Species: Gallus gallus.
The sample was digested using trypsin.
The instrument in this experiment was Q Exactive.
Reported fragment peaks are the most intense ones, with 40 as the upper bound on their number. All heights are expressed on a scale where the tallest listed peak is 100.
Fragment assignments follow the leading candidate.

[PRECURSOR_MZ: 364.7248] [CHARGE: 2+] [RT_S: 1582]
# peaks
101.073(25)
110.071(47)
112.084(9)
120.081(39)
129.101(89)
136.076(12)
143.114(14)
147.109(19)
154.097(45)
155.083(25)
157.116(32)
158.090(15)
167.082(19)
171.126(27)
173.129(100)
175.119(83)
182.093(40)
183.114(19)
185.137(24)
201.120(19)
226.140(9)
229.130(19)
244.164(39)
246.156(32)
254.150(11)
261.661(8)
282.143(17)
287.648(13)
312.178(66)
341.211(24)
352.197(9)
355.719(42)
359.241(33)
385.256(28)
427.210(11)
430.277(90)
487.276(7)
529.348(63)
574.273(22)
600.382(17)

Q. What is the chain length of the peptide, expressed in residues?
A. 7 residues in total.

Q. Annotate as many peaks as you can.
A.
  175.119 y1 +R
  246.156 y2 +A
  359.241 y3 +I
  430.277 y4 +A
  529.348 y5 +V
  600.382 y6 +A
  158.090 y1-NH3
  229.130 y2-NH3
  182.093 b2-H2O
  282.143 b3-NH3
  352.197 b4-H2O
  101.073 a1
  355.719 p-H2O++

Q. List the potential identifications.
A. QAVAIAR
Certainty: 0.99
Alternative assignments: n/a

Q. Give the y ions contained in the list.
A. y1, y2, y3, y4, y5 and y6.

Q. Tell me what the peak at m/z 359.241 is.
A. You are looking at y3 at m/z 359.241, which corresponds to the last 3 residues (IAR), charge 1+.

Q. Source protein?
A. Transporter associated with antigen presentation 1 (TAP1, Q5ZFP5), residues 477 to 483.